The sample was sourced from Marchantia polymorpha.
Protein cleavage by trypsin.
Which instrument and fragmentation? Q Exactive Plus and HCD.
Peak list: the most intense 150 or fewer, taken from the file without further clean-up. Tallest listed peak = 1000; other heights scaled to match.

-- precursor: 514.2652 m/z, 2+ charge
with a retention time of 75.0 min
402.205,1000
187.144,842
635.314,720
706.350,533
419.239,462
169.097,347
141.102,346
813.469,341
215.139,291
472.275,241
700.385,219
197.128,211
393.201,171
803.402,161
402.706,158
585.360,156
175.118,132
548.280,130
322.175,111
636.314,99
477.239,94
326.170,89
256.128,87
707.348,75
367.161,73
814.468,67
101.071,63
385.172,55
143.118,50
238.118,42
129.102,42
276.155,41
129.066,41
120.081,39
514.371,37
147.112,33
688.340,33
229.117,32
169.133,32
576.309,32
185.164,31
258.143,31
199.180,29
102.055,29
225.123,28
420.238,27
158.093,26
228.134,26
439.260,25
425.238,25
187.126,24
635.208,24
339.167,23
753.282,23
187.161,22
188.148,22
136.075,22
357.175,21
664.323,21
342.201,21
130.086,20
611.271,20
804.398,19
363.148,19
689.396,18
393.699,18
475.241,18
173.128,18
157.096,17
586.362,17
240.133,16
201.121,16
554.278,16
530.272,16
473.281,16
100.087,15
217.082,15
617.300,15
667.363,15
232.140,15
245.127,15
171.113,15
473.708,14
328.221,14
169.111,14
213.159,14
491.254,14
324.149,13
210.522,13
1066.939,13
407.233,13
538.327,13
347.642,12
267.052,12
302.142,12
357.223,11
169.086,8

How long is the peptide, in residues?
Peptide length = 9 residues.

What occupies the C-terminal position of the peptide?
R, arginine.

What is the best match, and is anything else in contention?
[Gln->pyro-Glu]-QIPASEPFR
Probability correct: 99%

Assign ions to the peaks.
y1 (175.118), y3 (419.239), y4 (548.280), y5 (635.314), y7 (803.402), y7 2+ (402.205), b2 (225.123), b3 (322.175), y1-NH3 (158.093), y4-H2O (530.272), y5-H2O (617.300), y7-H2O 2+ (393.201), a2 (197.128), PA-CO internal (141.102), PA internal (169.097), SE internal (217.082), PAS-H2O internal (238.118), PF internal (245.127), PAS internal (256.128), PASE internal (385.172), imm Q (101.071), imm E (102.055), imm F (120.081), y7-H2O 2+ M+1 (393.699), y7 2+ M+1 (402.706), y3 M+1 (420.238), y5 M+1 (636.314)
Probable second peptide in the scan: TLIDLPVEK/2 at m/z 514.31, with y1 (147.112), b2 (215.139), y2 (276.155), b3 (328.221), y4 (472.275), y5 (585.360), y6 (700.385), y7 (813.469)